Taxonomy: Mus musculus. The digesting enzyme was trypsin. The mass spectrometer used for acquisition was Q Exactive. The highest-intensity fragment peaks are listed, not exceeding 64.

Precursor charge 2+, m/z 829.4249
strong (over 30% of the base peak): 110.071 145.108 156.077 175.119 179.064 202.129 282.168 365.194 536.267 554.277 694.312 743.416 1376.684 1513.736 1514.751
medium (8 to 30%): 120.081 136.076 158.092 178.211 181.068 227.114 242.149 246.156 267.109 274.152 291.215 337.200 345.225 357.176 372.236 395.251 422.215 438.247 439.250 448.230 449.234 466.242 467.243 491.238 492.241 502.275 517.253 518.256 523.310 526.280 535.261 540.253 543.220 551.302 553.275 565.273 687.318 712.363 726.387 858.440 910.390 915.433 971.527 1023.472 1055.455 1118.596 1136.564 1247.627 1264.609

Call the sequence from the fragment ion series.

Since the precursor at m/z 829.4249 has charge 2+, its neutral mass is 1656.835 Da.

y-ion series, C-terminus onward, starting at 19.018 (water plus a proton):
y1 175.119: +156.101 = R
y2 246.156: +71.037 = A
y4 502.275: +256.119 = possibly Q + Q
y6 743.416: +241.141 = a gap consistent with L/I + Q
y7 858.440: +115.024 = D
y8 971.527: +113.087 = L/I
y9 1118.596: +147.069 = F
y10 1247.627: +129.031 = E
y11 1376.684: +129.057 = E
From the last y ion to the intact peptide (MH+): 281.16 = H with the terminal +144.10

b ions, from the N-terminus, starting at a proton (1.007):
b1 282.168: +281.161 = H with the terminal +144.10
b3 540.253: +258.085 = possibly E + E
b4 687.318: +147.065 = F
b6 915.433: +228.115 = a gap consistent with D + L/I, or E + V

These singly charged ions give only part of the sequence: (itraq4)-HEEFLD(241.141 Da)(256.119 Da)AR. Mass does not tell L from I, so L stands for either.

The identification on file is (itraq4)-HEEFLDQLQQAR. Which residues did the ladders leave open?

The gap of 241.141 is QL, calculated 241.143.
The gap of 256.119 is QQ, calculated 256.117.
The peptide's calculated mass is 1656.834 Da.

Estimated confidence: high, 99%
Annotation: y1 175.12 | y2 246.16 | y4 502.28 | y6 743.42 | y7 858.44 | y8 971.53 | y9 1118.60 | y10 1247.63 | y11 1376.68 | b1 282.17 | b3 540.25 | b4 687.32 | b6 915.43 | y1-NH3 158.09 | y6-NH3 726.39 | internal LDQ 357.18 | immonium H 110.07 | immonium F 120.08 | tag ion 145.11